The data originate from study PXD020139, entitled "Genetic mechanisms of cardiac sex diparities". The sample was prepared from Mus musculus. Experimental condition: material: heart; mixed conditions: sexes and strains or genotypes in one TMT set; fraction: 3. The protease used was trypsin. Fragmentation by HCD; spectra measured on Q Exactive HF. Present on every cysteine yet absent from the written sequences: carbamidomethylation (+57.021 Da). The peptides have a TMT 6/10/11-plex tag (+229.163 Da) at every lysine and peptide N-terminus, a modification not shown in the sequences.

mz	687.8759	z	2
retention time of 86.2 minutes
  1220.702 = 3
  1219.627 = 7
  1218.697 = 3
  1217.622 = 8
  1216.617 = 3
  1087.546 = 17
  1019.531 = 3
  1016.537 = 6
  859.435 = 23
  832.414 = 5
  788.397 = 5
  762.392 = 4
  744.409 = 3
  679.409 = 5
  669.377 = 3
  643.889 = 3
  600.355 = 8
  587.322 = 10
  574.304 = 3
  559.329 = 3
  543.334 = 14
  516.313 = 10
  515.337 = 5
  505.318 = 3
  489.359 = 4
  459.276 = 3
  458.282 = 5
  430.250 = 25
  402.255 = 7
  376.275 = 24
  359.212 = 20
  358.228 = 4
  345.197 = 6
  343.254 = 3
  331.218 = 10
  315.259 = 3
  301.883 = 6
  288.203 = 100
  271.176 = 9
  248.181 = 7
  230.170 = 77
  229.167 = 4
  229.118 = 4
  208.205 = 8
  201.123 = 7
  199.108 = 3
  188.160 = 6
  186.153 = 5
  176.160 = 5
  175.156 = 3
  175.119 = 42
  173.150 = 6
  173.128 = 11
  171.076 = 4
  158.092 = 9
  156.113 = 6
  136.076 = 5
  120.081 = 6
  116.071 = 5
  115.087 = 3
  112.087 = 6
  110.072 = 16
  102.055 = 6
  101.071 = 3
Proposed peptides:
- EAIGSGDLDLR, 0.99
Modified residues: only the fixed ones; Elemental formula: C55[13C]4H100N15[15N]O21; Matched intensity: 65%; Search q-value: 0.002; Species: Mus musculus; Peptide ends: one end was not made by the enzyme; Residues the ladder does not order: S5-G6, L8-D9
Peak identities:
  102.055 imm. E
  112.087 imm. R-NH3
  158.092 y1-NH3
  175.119 y1
  201.123 DL-CO internal
  229.118 DL internal
  230.170 cleaved tag
  271.176 y2-NH3
  288.203 y2
  331.218 a1
  359.212 b1
  402.255 a2
  430.250 b2
  515.337 a3
  516.313 y4
  543.334 b3
  600.355 b4
  669.377 b5-H2O
  744.409 b6
  832.414 y8
  859.435 b7
  1016.537 y10
  1087.546 b9